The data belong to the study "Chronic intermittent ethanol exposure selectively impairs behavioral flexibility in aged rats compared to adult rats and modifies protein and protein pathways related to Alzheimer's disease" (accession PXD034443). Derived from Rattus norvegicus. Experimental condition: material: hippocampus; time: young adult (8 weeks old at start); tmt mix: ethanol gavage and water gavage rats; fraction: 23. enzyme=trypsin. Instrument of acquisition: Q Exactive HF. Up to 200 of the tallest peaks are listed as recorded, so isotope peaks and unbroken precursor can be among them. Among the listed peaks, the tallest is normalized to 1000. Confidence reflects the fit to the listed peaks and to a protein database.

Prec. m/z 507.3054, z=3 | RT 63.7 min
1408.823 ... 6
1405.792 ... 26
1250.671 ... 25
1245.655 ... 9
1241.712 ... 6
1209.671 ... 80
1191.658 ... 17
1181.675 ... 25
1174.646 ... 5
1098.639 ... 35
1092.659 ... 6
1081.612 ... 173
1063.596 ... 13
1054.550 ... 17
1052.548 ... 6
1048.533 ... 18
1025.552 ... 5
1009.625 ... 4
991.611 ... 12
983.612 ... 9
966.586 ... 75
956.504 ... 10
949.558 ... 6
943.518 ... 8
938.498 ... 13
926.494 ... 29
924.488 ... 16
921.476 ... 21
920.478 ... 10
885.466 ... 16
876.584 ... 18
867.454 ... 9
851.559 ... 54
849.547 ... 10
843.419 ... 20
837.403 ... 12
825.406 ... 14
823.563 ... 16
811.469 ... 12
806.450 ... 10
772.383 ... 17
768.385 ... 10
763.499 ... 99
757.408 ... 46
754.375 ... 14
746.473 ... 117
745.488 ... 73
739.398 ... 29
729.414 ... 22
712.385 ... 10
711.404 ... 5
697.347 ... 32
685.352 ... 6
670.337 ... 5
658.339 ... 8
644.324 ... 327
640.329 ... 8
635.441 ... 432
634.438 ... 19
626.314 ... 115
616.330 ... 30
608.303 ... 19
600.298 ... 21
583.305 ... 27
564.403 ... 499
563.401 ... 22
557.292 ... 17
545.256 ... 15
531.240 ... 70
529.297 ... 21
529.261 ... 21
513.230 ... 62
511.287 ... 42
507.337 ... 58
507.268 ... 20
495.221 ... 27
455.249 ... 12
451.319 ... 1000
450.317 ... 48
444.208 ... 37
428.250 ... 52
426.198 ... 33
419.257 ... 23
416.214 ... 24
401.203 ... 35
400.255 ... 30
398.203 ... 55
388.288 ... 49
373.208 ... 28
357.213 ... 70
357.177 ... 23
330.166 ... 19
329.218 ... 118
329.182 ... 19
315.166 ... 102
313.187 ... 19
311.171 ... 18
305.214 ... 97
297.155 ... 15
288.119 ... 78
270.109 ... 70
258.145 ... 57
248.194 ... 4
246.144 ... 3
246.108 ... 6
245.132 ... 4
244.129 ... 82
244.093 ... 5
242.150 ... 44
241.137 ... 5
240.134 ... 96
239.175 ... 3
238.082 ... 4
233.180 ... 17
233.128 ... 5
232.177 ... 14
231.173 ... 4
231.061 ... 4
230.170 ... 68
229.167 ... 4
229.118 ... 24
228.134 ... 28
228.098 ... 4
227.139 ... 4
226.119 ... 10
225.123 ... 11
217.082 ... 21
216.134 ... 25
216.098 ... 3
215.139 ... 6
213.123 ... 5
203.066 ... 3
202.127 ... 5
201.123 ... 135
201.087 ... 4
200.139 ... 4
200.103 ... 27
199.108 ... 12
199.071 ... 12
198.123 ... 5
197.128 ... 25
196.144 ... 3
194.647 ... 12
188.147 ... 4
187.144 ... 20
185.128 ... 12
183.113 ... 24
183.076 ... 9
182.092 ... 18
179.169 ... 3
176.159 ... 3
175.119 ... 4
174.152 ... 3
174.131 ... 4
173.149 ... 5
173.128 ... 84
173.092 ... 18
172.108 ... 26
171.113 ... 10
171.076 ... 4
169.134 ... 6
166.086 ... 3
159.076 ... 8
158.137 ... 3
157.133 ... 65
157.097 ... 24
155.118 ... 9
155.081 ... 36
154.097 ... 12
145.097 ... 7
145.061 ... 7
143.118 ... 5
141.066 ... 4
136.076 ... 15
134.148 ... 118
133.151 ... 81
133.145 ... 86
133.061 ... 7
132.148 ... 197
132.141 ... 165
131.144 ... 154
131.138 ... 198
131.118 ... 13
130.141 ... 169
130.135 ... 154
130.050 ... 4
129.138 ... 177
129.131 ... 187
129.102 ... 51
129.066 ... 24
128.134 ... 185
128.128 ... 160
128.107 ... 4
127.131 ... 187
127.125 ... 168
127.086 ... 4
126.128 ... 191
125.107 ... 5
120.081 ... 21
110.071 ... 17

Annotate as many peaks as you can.
y1 +K[+304.2071] 451.319
y2 +L 564.403
y3 +A 635.441
y4 +Q 763.499
y5 +I 876.584
y6 +D 991.611
y7 +T 1092.659
b2 +IS 201.123
b3 +G 258.145
b4 +V 357.213
b5 +A 428.250
b6 +T 529.297
b7 +D 644.324
b8 +I 757.408
b9 +Q 885.466
b10 +A 956.504
y4-H2O 745.488
y4-NH3 746.473
b2-H2O 183.113
b3-H2O 240.134
b6-H2O 511.287
b7-H2O 626.314
b8-H2O 739.398
b9-H2O 867.454
b10-H2O 938.498
a2 173.128
a4 329.218
a5 400.255
a7 616.330
a8 729.414
int(GV-CO) 129.102
int(VA-CO) 143.118
int(SG) 145.061
int(AT-CO) 145.097
int(AT-H2O) 155.081
int(GV) 157.097
int(AL-CO) 157.133
int(VA) 171.113
int(QA-CO) 172.108
int(AT) 173.092
int(AL) 185.128
int(TD-H2O) 199.071
int(QA) 200.103
int(TD) 217.082
int(SGV-H2O) 226.119
int(GVA) 228.134
int(DI) 229.118
int(IQ) 242.150
int(SGV) 244.129
int(ATD-H2O) 270.109
int(ATD) 288.119
int(IQA) 313.187
int(SGVA) 315.166
int(GVAT) 329.182
int(TDI) 330.166
int(DIQ) 357.177
int(ATDI) 401.203
tag ion 305.214
tag reporter 126.128
tag reporter 127.125
tag reporter 127.131
tag reporter 128.128
tag reporter 128.134
tag reporter 129.131
tag reporter 129.138
tag reporter 130.135
tag reporter 130.141
tag reporter 131.138
tag reporter 131.144
tag reporter 132.141
tag reporter 132.148
tag reporter 133.145
tag reporter 133.151
tag reporter 134.148
int(AL-CO) isotope 158.137
a2 isotope 174.131
b2 isotope 202.127
b3-H2O isotope 241.137
int(SGV) isotope 245.132

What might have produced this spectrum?
ISGVATDIQALK[+304.2071] - 99%